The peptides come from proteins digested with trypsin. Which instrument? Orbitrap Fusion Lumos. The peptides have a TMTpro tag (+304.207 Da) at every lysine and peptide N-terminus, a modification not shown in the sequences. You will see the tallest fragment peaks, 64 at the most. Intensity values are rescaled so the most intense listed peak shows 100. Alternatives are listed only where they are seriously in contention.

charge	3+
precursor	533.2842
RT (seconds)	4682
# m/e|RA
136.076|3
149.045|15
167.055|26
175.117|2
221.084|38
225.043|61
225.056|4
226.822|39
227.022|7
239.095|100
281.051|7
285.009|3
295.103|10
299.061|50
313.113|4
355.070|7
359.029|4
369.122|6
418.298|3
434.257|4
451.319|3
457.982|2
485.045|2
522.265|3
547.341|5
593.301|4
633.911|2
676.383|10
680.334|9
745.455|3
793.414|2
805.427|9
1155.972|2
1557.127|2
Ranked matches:
  Q[Deamidated]IEEISAAFER - fairly high
Precursor mass error: -0.8 ppm; Bonds covered: 8 of 10; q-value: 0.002
Marked peaks:
y1 +R: 175.117
y4 +AFE: 522.265
y5 +A: 593.301
y6 +S: 680.334
y7 +I: 793.414
b1 +Q[Deamidated]: 434.257
b2 +I: 547.341
b3 +E: 676.383
b4 +E: 805.427